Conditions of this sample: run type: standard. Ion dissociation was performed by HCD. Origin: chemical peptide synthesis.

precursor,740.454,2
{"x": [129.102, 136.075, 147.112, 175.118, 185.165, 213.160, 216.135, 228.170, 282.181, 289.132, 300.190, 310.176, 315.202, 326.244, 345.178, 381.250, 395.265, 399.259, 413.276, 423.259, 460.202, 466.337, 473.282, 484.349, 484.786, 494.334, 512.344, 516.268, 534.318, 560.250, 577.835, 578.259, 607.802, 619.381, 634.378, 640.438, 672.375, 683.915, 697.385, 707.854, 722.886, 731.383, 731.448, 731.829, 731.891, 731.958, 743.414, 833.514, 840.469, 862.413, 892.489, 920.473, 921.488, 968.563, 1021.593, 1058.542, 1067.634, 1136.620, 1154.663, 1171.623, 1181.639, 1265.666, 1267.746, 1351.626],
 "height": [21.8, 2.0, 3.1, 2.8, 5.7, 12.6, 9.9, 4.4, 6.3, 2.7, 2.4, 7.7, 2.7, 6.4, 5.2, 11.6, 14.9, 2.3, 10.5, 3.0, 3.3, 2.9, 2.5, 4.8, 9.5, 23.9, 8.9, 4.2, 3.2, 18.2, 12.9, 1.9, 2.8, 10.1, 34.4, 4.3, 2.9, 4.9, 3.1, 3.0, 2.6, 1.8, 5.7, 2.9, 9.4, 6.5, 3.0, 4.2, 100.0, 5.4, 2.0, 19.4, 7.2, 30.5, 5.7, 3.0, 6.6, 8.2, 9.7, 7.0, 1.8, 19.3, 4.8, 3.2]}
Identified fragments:
* 175.118 = y1
* 473.282 = y4
* 672.375 = y6
* 743.414 = y7
* 840.469 = y8
* 968.563 = y9
* 484.786 = y9^2
* 1067.634 = y10
* 534.318 = y10^2
* 1154.663 = y11
* 577.835 = y11^2
* 1267.746 = y12
* 634.378 = y12^2
* 683.915 = y13^2
* 213.160 = b2
* 326.244 = b3
* 413.276 = b4
* 512.344 = b5
* 640.438 = b6
* 395.265 = b4-H2O
* 494.334 = b5-H2O
* 185.165 = a2
* 484.349 = a5
* 731.448 = precursor-H2O^2
* 228.170 = int. VK
* 282.181 = int. VLS-H2O
* 300.190 = int. VLS
* 315.202 = int. SVK
* 399.259 = int. VLSV
Interpretation: LVLSVKPAAQGQLR - almost certain, 99%
Elemental formula: C66H118N20O18; Matched intensity: 60%; Backbone bonds with an ion: 10 of 13; Measured neutral mass: 1478.893 Da